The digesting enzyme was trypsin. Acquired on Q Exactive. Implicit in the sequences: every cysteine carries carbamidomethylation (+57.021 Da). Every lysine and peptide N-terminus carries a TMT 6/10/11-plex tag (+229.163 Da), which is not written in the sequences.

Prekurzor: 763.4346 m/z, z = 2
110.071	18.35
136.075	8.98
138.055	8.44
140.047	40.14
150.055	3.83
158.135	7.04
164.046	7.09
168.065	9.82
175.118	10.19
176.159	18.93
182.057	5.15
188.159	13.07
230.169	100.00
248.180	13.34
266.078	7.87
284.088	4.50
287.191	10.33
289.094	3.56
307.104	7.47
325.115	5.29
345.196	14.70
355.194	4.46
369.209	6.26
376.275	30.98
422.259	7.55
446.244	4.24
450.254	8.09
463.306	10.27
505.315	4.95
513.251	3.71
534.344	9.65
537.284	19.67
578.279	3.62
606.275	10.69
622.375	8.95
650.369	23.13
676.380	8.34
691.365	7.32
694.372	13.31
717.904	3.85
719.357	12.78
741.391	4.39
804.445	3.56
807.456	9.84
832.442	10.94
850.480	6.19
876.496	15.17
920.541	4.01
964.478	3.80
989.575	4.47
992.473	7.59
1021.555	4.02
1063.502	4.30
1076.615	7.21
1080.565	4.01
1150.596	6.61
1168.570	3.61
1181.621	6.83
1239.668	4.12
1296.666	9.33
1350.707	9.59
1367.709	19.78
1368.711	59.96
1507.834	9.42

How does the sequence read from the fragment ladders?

Charge 2+ and m/z 763.4346 put the neutral mass of the precursor at 1524.855 Da.

y ions read from the C-terminal end; the starting point is water plus a proton (19.018):
y1 376.275: +357.257 = K(+229.16)
y2 505.315: +129.040 = E
y4 676.380: +171.065 = possibly G + N
y6 876.496: +200.116 = possibly L/I + S, or T + V
y7 989.575: +113.079 = L/I
y8 1076.615: +87.040 = S
y9 1239.668: +163.053 = Y
Between the last y ion and the whole peptide (MH+): 286.19 = G with the terminal +229.16

b series, reading in from the N-terminus, initial value a proton (1.007):
b1 287.191: +286.184 = G with the terminal +229.16
b2 450.254: +163.063 = Y
b3 537.284: +87.030 = S
b4 650.369: +113.085 = L/I
b6 850.480: +200.111 = possibly L/I + S, or T + V
b8 1021.555: +171.075 = possibly G + N
b9 1150.596: +129.041 = E
The gap from the last b ion to the whole peptide (MH+, less water) is 357.26, which corresponds to K(+229.16)

Result: GYSL[gap 200.111][gap 171.075]EK, incomplete where a mass is shown. Read L as L or I.

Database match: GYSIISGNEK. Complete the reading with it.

200.111: IS, 200.116 by calculation
171.075: GN, 171.064 by calculation
Total: 1524.855 Da calculated, 1524.855 Da from the precursor.

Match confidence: 0.99
Assignments:
ion	m/z
Imm-Y	136.08
cleaved tag	230.17
b1	287.19
y1	376.28
a2	422.26
b2	450.25
y2	505.32
b3	537.28
a4	622.38
b4	650.37
y4	676.38
b6	850.48
y6	876.50
y7	989.58
b8	1021.56
y8	1076.62
b9	1150.60
y9	1239.67